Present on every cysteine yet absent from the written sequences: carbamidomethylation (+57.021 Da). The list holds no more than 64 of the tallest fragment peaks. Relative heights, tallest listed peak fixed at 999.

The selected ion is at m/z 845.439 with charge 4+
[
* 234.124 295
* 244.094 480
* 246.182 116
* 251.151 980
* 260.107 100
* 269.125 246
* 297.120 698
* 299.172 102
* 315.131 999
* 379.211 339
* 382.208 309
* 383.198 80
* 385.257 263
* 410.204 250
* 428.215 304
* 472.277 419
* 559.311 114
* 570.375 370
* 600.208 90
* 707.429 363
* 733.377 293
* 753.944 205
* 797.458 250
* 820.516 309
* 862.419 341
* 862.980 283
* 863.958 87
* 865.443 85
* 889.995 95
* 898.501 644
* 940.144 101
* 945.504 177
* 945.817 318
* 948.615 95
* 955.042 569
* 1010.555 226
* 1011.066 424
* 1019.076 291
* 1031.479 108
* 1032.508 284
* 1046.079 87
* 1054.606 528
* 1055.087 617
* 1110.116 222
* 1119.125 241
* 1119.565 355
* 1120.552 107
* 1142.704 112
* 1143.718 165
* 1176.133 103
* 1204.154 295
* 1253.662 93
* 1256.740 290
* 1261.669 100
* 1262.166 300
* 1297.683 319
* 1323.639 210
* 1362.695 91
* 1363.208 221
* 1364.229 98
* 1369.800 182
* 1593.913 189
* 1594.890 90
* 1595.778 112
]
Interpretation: ENALVQMADGNQAQLAMSHLNGHKLHGKPIR [99%]
Modifications: none | Monoisotopic mass: 3377.7197 Da | Intensity explained: 55% | Bond coverage: 19 of 30 | Species: Homo sapiens | Precursor neutral mass: 3377.727 Da
Annotation: [(244.094, "b2"), (251.151, "HL internal"), (260.107, "QM internal"), (297.120, "b3-H2O"), (299.172, "NAL internal"), (315.131, "b3"), (385.257, "y3"), (410.204, "b4-H2O"), (428.215, "b4"), (570.375, "y5"), (707.429, "y6"), (753.944, "y13++"), (797.458, "y14++"), (820.516, "y7"), (862.980, "y15++"), (889.995, "y16-NH3++"), (898.501, "y16++"), (948.615, "y8"), (955.042, "y17++"), (1010.555, "y18-NH3++"), (1019.076, "y18++"), (1046.079, "y19-NH3++"), (1110.116, "y20-NH3++"), (1142.704, "y10"), (1204.154, "y22++"), (1256.740, "y11"), (1261.669, "y23++"), (1362.695, "y25++"), (1363.208, "y25++ isotope"), (1593.913, "y14")]

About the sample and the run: The sample was taken from Homo sapiens. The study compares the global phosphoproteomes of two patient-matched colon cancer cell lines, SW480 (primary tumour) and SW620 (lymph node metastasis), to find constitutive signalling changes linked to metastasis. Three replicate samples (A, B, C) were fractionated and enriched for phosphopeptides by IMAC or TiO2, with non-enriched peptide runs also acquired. Sample conditions: material: cultured colon cancer cells; method: Q Exactive LC-MS/MS. The peptides come from proteins digested with trypsin. The data were collected using HCD fragmentation.